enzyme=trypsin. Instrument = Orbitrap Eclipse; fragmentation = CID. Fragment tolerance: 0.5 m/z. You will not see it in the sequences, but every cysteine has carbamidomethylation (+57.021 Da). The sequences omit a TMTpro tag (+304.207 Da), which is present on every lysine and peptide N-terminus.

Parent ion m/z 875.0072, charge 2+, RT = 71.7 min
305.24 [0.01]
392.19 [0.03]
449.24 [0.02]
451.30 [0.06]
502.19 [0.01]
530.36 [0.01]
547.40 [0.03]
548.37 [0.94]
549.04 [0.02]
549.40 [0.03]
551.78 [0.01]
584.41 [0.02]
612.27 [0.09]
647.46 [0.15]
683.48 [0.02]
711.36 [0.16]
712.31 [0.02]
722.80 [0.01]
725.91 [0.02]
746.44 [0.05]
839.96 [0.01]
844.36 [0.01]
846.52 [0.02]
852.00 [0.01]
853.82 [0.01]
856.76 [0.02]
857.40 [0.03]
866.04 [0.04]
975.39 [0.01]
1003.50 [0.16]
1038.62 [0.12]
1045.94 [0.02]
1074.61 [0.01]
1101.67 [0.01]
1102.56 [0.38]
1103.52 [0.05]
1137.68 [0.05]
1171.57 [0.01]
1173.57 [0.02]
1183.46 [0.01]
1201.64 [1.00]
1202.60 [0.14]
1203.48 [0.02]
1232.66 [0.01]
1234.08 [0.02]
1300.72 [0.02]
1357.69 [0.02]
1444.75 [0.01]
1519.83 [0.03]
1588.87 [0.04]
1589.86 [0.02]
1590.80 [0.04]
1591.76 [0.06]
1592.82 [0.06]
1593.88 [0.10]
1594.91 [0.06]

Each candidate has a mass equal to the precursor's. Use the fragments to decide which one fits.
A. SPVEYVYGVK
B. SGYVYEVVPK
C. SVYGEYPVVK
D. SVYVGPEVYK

It's B: SGYVYEVVPK. In terms of matched b and y ions, the counts are 3 for A, 15 for B, 9 for C and 4 for D.

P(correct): 99%
Assignments:
y1 451.30
y2 548.37
y3 647.46
y4 746.44
y6 1038.62
y7 1137.68
y9 1357.69
b1 392.19
b3 612.27
b4 711.36
b6 1003.50
b7 1102.56
b8 1201.64
a8 1173.57
p-H2O 2+ 866.04
b4 M+1 712.31
b7 M+1 1103.52
b8 M+1 1202.60